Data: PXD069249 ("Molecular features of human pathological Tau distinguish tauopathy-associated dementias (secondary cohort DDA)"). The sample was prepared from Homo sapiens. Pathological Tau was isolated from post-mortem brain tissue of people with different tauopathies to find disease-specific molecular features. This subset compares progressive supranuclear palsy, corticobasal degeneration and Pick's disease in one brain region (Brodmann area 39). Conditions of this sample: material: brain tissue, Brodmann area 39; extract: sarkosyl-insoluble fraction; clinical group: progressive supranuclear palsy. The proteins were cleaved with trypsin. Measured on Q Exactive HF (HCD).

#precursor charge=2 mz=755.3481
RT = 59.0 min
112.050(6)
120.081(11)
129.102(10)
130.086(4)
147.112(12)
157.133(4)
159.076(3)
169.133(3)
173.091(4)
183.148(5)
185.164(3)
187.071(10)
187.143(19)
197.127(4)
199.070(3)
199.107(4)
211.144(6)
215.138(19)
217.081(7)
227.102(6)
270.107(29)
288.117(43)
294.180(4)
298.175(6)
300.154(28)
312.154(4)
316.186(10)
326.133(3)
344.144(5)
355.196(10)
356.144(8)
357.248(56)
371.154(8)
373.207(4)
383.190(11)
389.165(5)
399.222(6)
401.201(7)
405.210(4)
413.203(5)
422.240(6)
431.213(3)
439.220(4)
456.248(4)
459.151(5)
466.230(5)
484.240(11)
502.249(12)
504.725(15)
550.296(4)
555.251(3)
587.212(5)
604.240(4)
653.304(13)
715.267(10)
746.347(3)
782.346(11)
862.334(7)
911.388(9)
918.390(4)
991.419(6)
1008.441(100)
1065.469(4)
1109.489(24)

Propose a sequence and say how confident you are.
ADTLTPEECQQFK, 0.99

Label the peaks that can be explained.
120.081 (Imm-F), 129.102 (y1-H2O), 130.086 (y1-NH3), 147.112 (y1), 159.076 (a2), 187.071 (b2), 187.143 (int TL-CO), 197.127 (int TL-H2O), 199.070 (int DT-H2O), 199.107 (int TP), 215.138 (int TL), 217.081 (int DT), 227.102 (int PE), 270.107 (b3-H2O), 288.117 (b3), 294.180 (y2), 298.175 (int TLT-H2O), 316.186 (int TLT), 356.144 (int PEE), 373.207 (a4), 383.190 (b4-H2O), 401.201 (b4), 405.210 (y3-NH3), 422.240 (y3), 431.213 (int DTLT), 459.151 (int PEEC), 484.240 (b5-H2O), 502.249 (b5), 504.725 (y8^2), 550.296 (y4), 555.251 (y9^2), 587.212 (int PEECQ), 653.304 (y5), 715.267 (int PEECQQ), 746.347 (prec-H2O^2), 782.346 (y6), 911.388 (y7), 991.419 (y8-NH3), 1008.441 (y8), 1109.489 (y9)

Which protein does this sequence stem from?
Septin-7 (SEPTIN7, Q16181), residues 196 to 208.

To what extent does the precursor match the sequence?
Calculated m/z: 755.3481; error: 0.0 ppm.